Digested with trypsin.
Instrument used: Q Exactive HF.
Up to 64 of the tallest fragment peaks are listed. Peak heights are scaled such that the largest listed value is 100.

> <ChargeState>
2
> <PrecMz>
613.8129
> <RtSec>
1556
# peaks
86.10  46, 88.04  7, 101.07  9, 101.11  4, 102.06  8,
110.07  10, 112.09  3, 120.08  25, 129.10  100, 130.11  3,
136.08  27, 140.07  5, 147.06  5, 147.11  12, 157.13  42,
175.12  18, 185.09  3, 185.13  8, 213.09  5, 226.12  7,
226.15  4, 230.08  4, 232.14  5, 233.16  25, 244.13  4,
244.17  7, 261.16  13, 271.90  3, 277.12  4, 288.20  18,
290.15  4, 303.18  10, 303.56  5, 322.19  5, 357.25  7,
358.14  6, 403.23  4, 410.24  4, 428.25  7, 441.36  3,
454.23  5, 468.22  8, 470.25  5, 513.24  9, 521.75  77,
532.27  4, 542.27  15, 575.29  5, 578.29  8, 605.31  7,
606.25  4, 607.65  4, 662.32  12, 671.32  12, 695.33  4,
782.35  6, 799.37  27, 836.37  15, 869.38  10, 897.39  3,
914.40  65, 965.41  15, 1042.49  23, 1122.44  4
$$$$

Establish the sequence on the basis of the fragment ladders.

The neutral mass calculated from the precursor m/z 613.8129 and charge 2+ is 1225.611 Da.

The y series is read from the C-terminus and starts from water plus a proton (19.018):
y1 175.12: +156.10 = R
y2 322.19: +147.07 = F
y4 542.27: +220.08 = a gap that may be G + Y (this step gives no order)
y5 671.32: +129.05 = E
y6 799.37: +128.05 = Q
y7 914.40: +115.03 = D
y8 1042.49: +128.09 = K
Subtract the last y ion from the whole peptide (MH+): 184.13 = a gap that may be A + L/I (this step gives no order)

b ions in order from the N-terminus, measured from a proton (1.007):
b2 185.13: +184.12 = a gap that may be A + L/I (this step gives no order)
b4 428.25: +243.12 = a gap that may be D + K, or G + W, or R + S (this step gives no order)

That gives [184.12 Da]KDQE[220.08 Da]FR; these steps do not settle the rest.

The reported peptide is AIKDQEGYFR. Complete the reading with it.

184.12: AI, 184.121 by calculation
220.08: GY, 220.085 by calculation
The whole peptide comes to 1225.609 Da, against 1225.611 measured.

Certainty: firm, 99%
Marked peaks: y1 (175.12) | y2 (322.19) | y4 (542.27) | y5 (671.32) | y6 (799.37) | y7 (914.40) | y8 (1042.49) | y8++ (521.75) | y9++ (578.29) | b2 (185.13) | b4 (428.25) | y3-NH3 (468.22) | y6-NH3 (782.35) | y8-NH3++ (513.24) | b4-H2O (410.24) | a2 (157.13) | internal-KD (244.13) | immonium L/I (86.10) | immonium D (88.04) | immonium Q (101.07) | immonium K (101.11) | immonium E (102.06) | immonium R-NH3 (112.09) | immonium F (120.08) | immonium Y (136.08)
Looks chimeric with: NDQC[Propionamide]YEDIR/2 at m/z 613.76, with b2 (230.08) | y2 (288.20) | b3 (358.14) | y3 (403.23) | y4 (532.27) | y5 (695.33) | y6 (869.38)